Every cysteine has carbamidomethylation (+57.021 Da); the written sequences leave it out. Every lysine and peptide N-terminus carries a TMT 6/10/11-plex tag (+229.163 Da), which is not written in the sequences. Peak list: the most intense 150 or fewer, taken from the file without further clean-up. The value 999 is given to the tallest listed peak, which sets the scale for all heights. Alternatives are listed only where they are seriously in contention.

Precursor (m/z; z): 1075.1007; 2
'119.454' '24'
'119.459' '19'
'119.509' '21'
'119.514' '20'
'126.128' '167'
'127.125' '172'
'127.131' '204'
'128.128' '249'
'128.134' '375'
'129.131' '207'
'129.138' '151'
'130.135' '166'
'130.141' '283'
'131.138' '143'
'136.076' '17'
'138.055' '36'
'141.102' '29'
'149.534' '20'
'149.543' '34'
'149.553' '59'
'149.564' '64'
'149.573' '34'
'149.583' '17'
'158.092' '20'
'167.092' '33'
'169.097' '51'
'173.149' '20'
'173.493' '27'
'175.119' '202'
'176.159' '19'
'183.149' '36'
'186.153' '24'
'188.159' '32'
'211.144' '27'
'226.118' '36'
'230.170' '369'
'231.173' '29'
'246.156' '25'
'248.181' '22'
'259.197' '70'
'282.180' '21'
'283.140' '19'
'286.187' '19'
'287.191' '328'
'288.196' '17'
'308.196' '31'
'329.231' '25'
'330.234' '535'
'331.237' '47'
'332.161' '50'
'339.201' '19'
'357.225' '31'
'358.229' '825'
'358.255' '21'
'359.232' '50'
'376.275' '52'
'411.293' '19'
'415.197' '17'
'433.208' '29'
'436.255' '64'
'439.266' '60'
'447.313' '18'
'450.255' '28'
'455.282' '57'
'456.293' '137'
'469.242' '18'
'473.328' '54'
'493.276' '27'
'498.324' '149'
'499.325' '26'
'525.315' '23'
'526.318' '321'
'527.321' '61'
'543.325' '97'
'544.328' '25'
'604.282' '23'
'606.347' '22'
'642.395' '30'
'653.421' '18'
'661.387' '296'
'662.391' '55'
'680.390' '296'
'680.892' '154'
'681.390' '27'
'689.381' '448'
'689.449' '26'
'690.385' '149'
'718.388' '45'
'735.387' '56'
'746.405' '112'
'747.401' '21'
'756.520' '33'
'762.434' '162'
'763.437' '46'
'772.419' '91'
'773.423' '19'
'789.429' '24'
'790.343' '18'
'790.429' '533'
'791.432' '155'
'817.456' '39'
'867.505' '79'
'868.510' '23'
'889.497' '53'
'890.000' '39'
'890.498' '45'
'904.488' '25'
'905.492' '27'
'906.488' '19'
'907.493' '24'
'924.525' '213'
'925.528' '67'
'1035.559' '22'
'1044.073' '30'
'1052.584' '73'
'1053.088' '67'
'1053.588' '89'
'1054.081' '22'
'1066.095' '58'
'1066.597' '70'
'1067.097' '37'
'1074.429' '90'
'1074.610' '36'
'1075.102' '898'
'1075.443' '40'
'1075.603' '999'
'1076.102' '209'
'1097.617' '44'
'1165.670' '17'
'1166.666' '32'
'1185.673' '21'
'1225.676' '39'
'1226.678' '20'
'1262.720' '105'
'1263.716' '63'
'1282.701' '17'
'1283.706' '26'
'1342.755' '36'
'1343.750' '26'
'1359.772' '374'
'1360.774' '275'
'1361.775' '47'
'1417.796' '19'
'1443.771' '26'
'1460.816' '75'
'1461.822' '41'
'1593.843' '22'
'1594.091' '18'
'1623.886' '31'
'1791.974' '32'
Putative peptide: GAPAYTPPLQGPQVSPLAR
Estimated probability: 99%
Modified residues: only the fixed ones
Elemental formula: C95[13C]4H158N25[15N]O27
Mass error: -1.2 ppm
Backbone bonds with an ion: 16 of 18
Order not fixed by the main ion series: P12-Q13, P16-L17
Ion assignments:
- y1+, 175.119
- y2+, 246.156
- y4+, 456.293
- y5+, 543.325
- y6+, 642.395
- y8+, 867.505
- y9+, 924.525
- y10+, 1052.584
- y11+, 1165.670
- y12+, 1262.720
- y13+, 1359.772
- y13++, 680.390
- y14+, 1460.816
- y15+, 1623.886
- y17+, 1791.974
- b1+, 287.191
- b2+, 358.229
- b3+, 455.282
- b4+, 526.318
- b5+, 689.381
- b6+, 790.429
- b9+, 1097.617
- b10+, 1225.676
- b11+, 1282.701
- y1-NH3+, 158.092
- y4-NH3+, 439.266
- y5-H2O+, 525.315
- y9-NH3+, 907.493
- y10-NH3+, 1035.559
- y13-NH3+, 1342.755
- b6-H2O+, 772.419
- a1+, 259.197
- a2+, 330.234
- a4+, 498.324
- a5+, 661.387
- a6+, 762.434
- p-H2O++, 1066.095
- p++, 1075.102
- int AP-CO, 141.102
- int AP, 169.097
- int PL-CO, 183.149
- int PL, 211.144
- int PQ, 226.118
- int PLA, 282.180
- int QGP, 283.140
- int PPL, 308.196
- int PAY, 332.161
- int PLQ, 339.201
- int PAYT, 433.208
- int PPLQ, 436.255
- int PPLQG, 493.276
- Y immonium, 136.076
- intact tag, 230.170
- reporter ion, 126.128
- reporter ion, 127.125
- reporter ion, 127.131
- reporter ion, 128.128
- reporter ion, 128.134
- reporter ion, 129.131
- reporter ion, 129.138
- reporter ion, 130.135
- reporter ion, 130.141
- reporter ion, 131.138
- intact tag 13C, 231.173
- b1+ 13C, 288.196
- a2+ 13C, 331.237
- b2+ 13C, 359.232
- a4+ 13C, 499.325
- b4+ 13C, 527.321
- y5+ 13C, 544.328
- a5+ 13C, 662.391
- y13++ 13C, 680.892
- y13++ 13C2, 681.390
- b5+ 13C, 690.385
- a6+ 13C, 763.437
- b6-H2O+ 13C, 773.423
- b6+ 13C, 791.432
- y8+ 13C, 868.510
- y9+ 13C, 925.528
- y10+ 13C, 1053.588
- p-H2O++ 13C, 1066.597
- p-H2O++ 13C2, 1067.097
- p++ 13C, 1075.603
- p++ 13C2, 1076.102
- b10+ 13C, 1226.678
- y12+ 13C, 1263.716
- b11+ 13C, 1283.706
- y13-NH3+ 13C, 1343.750
- y13+ 13C, 1360.774
- y13+ 13C2, 1361.775
- y14+ 13C, 1461.822

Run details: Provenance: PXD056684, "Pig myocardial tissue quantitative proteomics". Sample: Sus scrofa domesticus. Sample conditions: strain: Large White; material: myocardial tissue. Protease for the digest: trypsin. Spectra were acquired by HCD fragmentation; the instrument was Orbitrap Fusion.